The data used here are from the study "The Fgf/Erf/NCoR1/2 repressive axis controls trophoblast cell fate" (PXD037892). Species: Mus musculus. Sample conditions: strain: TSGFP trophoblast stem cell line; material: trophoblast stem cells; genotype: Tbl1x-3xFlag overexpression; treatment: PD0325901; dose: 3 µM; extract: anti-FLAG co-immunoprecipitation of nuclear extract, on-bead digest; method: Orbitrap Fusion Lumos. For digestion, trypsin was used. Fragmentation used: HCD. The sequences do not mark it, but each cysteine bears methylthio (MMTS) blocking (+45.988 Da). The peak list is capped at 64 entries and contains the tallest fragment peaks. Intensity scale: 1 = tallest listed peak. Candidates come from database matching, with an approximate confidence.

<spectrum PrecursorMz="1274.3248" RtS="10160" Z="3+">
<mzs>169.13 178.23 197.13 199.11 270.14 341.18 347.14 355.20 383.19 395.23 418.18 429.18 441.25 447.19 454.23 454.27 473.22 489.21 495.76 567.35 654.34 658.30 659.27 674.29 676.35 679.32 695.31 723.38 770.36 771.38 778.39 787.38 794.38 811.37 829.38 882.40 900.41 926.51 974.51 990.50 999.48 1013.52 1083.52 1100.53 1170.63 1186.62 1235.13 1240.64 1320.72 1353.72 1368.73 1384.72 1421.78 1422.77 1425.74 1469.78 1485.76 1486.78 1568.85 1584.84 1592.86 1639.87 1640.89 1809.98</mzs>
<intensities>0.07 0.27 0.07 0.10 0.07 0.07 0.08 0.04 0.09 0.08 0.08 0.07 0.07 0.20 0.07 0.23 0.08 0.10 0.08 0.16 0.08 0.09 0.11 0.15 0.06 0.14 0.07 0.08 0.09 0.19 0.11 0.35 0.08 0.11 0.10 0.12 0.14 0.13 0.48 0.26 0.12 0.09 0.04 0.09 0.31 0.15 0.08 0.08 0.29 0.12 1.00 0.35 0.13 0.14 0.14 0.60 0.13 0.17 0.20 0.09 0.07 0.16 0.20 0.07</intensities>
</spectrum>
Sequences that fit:
  AM[Oxidation]QAAGQIPATALLPTM[Oxidation]TPDGLAVTPTPVPVVGSQMTR	probable
PTMs: oxidation on M2 and oxidation on M17
Calculated monoisotopic mass: 3819.9573 Da
Precursor mass error: -1.2 ppm
Explained intensity: 57%
Cleavages seen: 16 of 37
Species: Mus musculus
Order not shown by the fragments: A1-Q3, G6-Q7, P9-L13, P15-D20, G21-L22, P26-T27, P28-V29, P30-V31, G33-R38
Labelled peaks: 169.13 -> internal PV-CO, 197.13 -> internal PV, 199.11 -> internal PT, 270.14 -> internal PAT, 341.18 -> internal PATA, 347.14 -> b3, 383.19 -> internal PDGL, 395.23 -> internal PTPV, 418.18 -> b4, 447.19 -> internal PTM[Oxidation]T, 454.23 -> internal PDGLA, 454.27 -> internal PATAL, 489.21 -> b5, 567.35 -> internal PATALL, 659.27 -> internal PTM[Oxidation]TPD, 674.29 -> b7, 676.35 -> y13-NH3²⁺, 679.32 -> y6, 723.38 -> b8-CH4SO, 770.36 -> b8-NH3, 778.39 -> y7, 787.38 -> b8, 974.51 -> y9, 1170.63 -> y11, 1240.64 -> b13, 1353.72 -> b14, 1368.73 -> y13, 1469.78 -> y14, 1568.85 -> y15, 1639.87 -> y16, 1809.98 -> y18